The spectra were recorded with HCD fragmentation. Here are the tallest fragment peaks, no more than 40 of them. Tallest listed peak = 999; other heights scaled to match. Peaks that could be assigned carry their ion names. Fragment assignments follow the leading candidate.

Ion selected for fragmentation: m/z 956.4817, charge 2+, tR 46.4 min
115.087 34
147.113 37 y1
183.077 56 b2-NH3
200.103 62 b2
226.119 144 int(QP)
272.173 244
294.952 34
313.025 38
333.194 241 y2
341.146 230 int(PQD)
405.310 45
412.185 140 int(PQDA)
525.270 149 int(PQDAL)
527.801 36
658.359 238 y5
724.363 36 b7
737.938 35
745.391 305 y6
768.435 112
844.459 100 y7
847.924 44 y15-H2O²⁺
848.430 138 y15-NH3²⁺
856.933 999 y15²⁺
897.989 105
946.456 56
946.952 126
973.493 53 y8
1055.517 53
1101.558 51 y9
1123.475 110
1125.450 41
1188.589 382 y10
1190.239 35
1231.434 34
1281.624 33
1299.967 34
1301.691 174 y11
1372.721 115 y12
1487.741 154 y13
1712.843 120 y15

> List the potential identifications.
AQPQDALSQEVSPEVWK [confident]

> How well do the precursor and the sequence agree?
Theory gives m/z 956.4760; the error is then +6.0 ppm.

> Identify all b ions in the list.
b2 and b7.

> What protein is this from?
Acylglycerol kinase, mitochondrial (AGK, Q53H12), residues 288 to 304.

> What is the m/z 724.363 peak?
You are looking at b7 at m/z 724.363, which corresponds to the first 7 residues (AQPQDAL), charge 1+.